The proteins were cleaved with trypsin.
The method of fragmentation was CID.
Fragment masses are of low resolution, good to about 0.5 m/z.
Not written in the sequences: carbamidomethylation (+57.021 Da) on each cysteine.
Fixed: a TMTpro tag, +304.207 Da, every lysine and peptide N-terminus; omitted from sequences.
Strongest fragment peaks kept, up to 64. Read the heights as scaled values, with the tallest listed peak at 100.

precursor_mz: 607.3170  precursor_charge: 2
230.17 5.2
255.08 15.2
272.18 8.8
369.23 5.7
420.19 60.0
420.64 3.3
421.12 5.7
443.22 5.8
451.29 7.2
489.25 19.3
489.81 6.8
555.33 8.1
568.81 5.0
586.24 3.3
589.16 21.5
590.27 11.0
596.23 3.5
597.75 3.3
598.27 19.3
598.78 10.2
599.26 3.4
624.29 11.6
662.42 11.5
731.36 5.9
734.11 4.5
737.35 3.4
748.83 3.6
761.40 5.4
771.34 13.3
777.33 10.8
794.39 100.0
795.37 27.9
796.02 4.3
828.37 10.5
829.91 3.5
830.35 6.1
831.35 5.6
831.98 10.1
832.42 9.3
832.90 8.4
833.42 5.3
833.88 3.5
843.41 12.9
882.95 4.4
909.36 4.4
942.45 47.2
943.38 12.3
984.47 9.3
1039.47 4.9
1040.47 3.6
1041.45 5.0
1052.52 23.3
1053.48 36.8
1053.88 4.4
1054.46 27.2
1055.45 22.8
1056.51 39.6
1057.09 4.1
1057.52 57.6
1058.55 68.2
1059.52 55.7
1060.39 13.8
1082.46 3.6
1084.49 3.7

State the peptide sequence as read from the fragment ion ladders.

The precursor appears at m/z 607.3170 with charge 2+; its neutral mass is 1212.619 Da.

The y series goes from the C-terminus, and its starting value is water plus a proton (19.018):
y2 272.18: +253.16 = a gap, perhaps P + R
y4 443.22: +171.04 = a gap, perhaps G + N
y5 590.27: +147.05 = F
y6 737.35: +147.08 = F
y7 794.39: +57.04 = G
Intact peptide (MH+) less the final y ion: 419.24 = D with the terminal +304.21

b-ion ladder, read starting at the N-terminus, from a single proton (1.007):
b1 420.19: +419.18 = D with the terminal +304.21
b3 624.29: +204.10 = a gap, perhaps F + G, or G + M(+15.99)
b4 771.34: +147.05 = F
b5 828.37: +57.03 = G
b6 942.45: +114.08 = N
b7 1039.47: +97.02 = P
The gap from the last b ion to the whole peptide (MH+, less water) is 156.15, which corresponds to R

We match the spectrum to DGFFGNPR, calculated mass 1212.621 Da.

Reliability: almost certain
Fragment annotation:
y2-NH3 255.08
y2 272.18
b1 420.19
y4 443.22
y5 590.27
a3 596.23
precursor-H2O²⁺ 598.27
b3 624.29
y6 737.35
b4 771.34
y7-NH3 777.33
y7 794.39
y7 13C 795.37
b5 828.37
b6 942.45
b6 13C 943.38
b7 1039.47
b7 13C 1040.47